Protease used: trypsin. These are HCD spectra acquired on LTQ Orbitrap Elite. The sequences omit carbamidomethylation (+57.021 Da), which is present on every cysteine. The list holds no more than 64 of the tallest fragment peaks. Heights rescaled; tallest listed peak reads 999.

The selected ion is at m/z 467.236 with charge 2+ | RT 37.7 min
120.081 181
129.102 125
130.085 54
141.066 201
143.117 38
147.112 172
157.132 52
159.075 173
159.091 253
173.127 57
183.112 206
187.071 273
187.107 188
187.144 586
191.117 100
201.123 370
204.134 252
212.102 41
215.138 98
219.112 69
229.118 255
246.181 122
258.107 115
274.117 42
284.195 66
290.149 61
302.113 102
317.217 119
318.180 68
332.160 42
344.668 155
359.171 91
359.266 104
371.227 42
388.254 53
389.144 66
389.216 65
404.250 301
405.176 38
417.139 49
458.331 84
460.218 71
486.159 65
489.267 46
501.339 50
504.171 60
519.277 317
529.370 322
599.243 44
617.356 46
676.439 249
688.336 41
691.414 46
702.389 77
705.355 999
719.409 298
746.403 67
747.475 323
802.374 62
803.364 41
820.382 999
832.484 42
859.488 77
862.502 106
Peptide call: LDWDSLGK (secure, 99%)
Mods: none
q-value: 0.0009
Measured neutral mass: 932.457 Da
Peak identities: 147.112 y1 | 204.134 y2 | 317.217 y3 | 404.250 y4 | 519.277 y5 | 705.355 y6 | 820.382 y7 | 229.118 b2 | 129.102 y1-H2O | 130.085 y1-NH3 | 187.107 y2-NH3 | 688.336 y6-NH3 | 344.668 y6-NH3^2 | 802.374 y7-H2O | 599.243 b5-H2O | 201.123 a2 | 274.117 DW-CO internal | 302.113 DW internal | 389.144 WDS internal | 417.139 DWD internal | 504.171 DWDS internal | 159.091 imm W